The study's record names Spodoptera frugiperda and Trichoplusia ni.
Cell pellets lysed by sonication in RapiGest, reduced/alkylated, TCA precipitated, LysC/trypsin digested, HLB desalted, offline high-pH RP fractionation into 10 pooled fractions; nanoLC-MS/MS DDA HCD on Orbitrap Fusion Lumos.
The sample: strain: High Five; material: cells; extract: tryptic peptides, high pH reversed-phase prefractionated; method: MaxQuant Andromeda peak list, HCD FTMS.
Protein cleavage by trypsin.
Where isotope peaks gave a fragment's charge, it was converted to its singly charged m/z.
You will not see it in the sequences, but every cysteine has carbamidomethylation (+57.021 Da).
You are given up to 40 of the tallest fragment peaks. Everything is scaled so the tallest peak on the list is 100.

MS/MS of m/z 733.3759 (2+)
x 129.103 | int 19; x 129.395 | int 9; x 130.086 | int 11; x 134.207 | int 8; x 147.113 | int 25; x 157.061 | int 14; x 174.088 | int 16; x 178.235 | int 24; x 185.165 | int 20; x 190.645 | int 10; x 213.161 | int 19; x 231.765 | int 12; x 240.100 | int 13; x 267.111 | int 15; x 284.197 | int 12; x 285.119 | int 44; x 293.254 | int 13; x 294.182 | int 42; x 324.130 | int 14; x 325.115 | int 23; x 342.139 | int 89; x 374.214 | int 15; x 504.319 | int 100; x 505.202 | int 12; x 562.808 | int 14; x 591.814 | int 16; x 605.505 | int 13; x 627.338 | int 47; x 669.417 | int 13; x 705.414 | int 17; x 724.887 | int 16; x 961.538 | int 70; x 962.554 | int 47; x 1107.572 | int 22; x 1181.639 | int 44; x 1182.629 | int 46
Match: (+27.99)-QQGYGGQSKPIFK
Confidence in the match: very likely, 85%
PTMs: formylation on the N-terminus
Chemical formula: C66H100N18O20
Monoisotopic mass: 1464.7361 Da
Matched intensity: 59%
Backbone bonds with an ion: 7 of 12
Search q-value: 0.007
Protein: Ribosomal protein L44 (LOC118265548, Q7KF88)
Taxon: Spodoptera frugiperda
Fragment assignments: 129.103 = y1-H2O, 130.086 = y1-NH3, 147.113 = y1, 157.061 = b1, 267.111 = b2-H2O, 285.119 = b2, 294.182 = y2, 324.130 = b3-H2O, 325.115 = b3-NH3, 342.139 = b3, 504.319 = y4, 505.202 = b4, 562.808 = y10^2, 961.538 = y9, 1107.572 = y10-NH3, 1181.639 = y11